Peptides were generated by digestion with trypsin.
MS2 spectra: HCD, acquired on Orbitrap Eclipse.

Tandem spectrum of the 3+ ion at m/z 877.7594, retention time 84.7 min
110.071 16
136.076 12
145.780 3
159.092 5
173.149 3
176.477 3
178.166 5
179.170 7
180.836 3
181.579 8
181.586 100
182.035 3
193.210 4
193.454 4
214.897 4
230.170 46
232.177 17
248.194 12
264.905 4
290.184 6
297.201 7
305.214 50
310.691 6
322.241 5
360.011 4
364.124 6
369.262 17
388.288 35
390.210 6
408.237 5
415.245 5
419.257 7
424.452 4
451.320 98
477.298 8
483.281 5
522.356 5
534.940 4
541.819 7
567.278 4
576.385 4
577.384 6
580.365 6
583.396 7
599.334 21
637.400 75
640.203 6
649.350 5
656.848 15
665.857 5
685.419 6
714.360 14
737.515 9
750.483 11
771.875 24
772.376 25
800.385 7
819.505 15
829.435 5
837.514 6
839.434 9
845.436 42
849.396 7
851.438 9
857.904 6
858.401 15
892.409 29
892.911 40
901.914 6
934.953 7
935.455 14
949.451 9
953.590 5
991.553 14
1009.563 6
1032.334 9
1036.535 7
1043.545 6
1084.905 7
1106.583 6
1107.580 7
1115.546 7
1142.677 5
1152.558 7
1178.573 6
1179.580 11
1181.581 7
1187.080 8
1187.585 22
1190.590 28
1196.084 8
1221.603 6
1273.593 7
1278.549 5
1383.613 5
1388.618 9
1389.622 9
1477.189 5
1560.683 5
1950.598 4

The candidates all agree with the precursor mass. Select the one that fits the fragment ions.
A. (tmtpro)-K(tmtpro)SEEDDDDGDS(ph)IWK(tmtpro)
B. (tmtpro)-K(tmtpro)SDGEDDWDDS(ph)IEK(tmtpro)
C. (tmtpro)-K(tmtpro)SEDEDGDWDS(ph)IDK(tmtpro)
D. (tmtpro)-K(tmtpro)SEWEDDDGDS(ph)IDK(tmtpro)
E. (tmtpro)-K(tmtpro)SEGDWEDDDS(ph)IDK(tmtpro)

Option A: (tmtpro)-K(tmtpro)SEEDDDDGDS(ph)IWK(tmtpro).

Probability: 99%
Ions assigned: imm W 159.092, whole tag 305.214, y2-NH3 2+ 310.691, b1 2+ 369.262, y1 451.320, b3 2+ 477.298, b4 2+ 541.819, b5 2+ 599.334, y2 637.400, b6 2+ 656.848, b7 2+ 714.360, b1 737.515, y3 750.483, b8 2+ 771.875, b8 2+ isotope 772.376, b9 2+ 800.385, y4-H3PO4 819.505, b10 2+ 857.904, b11-H3PO4 2+ 892.409, b11-H3PO4 2+ isotope 892.911, b3 953.590, y6-H3PO4 991.553, y7-H3PO4 1106.583, y7-H3PO4 isotope 1107.580, y8-H3PO4 1221.603